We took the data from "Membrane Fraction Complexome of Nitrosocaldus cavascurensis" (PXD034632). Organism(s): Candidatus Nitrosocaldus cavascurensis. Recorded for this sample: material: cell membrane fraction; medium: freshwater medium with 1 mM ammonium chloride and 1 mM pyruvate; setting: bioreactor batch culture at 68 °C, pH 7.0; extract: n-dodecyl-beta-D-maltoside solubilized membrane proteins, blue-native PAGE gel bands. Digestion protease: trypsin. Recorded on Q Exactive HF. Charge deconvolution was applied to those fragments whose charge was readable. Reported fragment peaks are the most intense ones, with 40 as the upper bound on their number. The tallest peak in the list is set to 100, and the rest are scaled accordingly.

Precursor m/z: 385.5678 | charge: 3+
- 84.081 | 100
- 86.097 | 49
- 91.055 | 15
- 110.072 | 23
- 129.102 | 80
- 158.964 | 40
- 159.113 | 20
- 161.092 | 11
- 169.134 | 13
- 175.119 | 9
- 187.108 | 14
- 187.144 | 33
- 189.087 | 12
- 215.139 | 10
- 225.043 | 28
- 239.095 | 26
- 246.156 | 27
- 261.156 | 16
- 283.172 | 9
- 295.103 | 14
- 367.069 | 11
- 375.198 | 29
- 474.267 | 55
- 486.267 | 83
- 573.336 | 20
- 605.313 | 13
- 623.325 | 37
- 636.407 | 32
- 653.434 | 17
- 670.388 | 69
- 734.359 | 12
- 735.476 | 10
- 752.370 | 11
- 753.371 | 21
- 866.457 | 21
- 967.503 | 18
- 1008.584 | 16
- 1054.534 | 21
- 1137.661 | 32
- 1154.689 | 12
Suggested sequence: KEVKPVVEAR (confidence 0.99)
Modifications: none
Theoretical neutral mass: 1153.6819 Da
Explained intensity: 32%
Bonds covered: 6 of 9
Protein match: Putative cytochrome b/b6 (petB, A0A2K5AP22)
Residues: 479-488
Taxon: Candidatus Nitrosocaldus
Observed mass: 1153.682 Da
Identified fragments: Imm-K-NH3 = 84.081; y1 = 175.119; y2 = 246.156; b5-NH3^2 = 283.172; y3 = 375.198; y4 = 474.267; y5 = 573.336; y6 = 670.388; y9-H2O = 1008.584; prec = 1154.689